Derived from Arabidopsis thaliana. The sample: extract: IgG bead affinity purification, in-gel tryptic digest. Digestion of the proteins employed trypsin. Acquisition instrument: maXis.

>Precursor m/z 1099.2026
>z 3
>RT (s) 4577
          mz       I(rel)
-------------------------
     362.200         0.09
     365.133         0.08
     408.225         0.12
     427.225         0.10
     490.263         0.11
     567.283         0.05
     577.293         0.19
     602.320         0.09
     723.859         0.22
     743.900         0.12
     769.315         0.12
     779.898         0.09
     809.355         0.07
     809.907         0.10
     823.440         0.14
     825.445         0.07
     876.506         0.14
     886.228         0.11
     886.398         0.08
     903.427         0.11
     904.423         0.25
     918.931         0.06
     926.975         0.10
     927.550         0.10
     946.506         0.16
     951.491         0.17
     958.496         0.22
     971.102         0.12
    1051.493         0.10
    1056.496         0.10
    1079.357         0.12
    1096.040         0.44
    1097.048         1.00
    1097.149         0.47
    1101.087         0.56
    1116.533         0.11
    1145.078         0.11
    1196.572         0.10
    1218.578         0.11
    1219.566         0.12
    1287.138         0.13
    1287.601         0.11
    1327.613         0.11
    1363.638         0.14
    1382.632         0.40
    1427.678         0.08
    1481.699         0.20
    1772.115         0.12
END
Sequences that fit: {"QEQMSSIVSNLNLLEQVGEMNQVFSQSQK": 0.90}
Mods: none
Formula: C138H227N39O50S2
Calculated mass: 3294.5860 Da
Explained intensity: 22%
Ion assignments:
y3: 362.200
y4: 490.263
y5: 577.293
y7: 823.440
b8-17: 886.398
b8: 903.427
y8: 951.491
y20-17(2+): 1145.078
y10: 1196.572
y12: 1382.632
b13-17: 1427.678
y13: 1481.699